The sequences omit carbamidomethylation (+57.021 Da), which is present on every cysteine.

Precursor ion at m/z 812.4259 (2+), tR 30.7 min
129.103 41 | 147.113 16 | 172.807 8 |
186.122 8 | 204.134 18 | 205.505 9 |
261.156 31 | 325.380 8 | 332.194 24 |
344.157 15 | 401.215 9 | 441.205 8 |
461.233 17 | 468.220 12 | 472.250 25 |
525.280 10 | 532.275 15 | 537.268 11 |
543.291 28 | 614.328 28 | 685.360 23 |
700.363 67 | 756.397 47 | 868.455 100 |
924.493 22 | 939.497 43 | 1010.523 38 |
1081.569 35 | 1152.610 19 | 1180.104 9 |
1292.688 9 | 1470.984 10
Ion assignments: 147.113 [y1 +K], 204.134 [y2 +G], 261.156 [y3 +G], 332.194 [y4 +A], 461.233 [y5 +E], 532.275 [y6 +A], 700.363 [y8 +PA], 868.455 [y10 +PA], 939.497 [y11 +A], 1010.523 [y12 +A], 1081.569 [y13 +A], 1152.610 [y14 +A], 401.215 [b5], 472.250 [b6 +A], 543.291 [b7 +A], 614.328 [b8 +A], 685.360 [b9 +A], 756.397 [b10 +A], 924.493 [b12 +PA], 129.103 [y1-18], 186.122 [y2-18], 525.280 [b7-18], 537.268 [internal-PAPAAE]
Leading candidate: KSGGAAAAAAPAPAAEAGGK
Match confidence: 99%
Other possibilities: -
Molecular formula: C68H114N22O24; Calculated monoisotopic mass: 1622.8376 Da; Precursor mass error: -0.2 ppm; Matched intensity: 88%; Protein match: Uncharacterized protein (CHLRE_06g273600v5, A8HVK4); Location: 157-176; Organism: Chlamydomonas reinhardtii; Residues the ladder does not order: K1-A5, P11-A12, P13-A14

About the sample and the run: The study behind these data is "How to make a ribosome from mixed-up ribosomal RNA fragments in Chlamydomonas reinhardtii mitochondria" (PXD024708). The origin of the sample is Chlamydomonas reinhardtii. Digestion: trypsin. Tandem mass spectra were obtained on Q Exactive.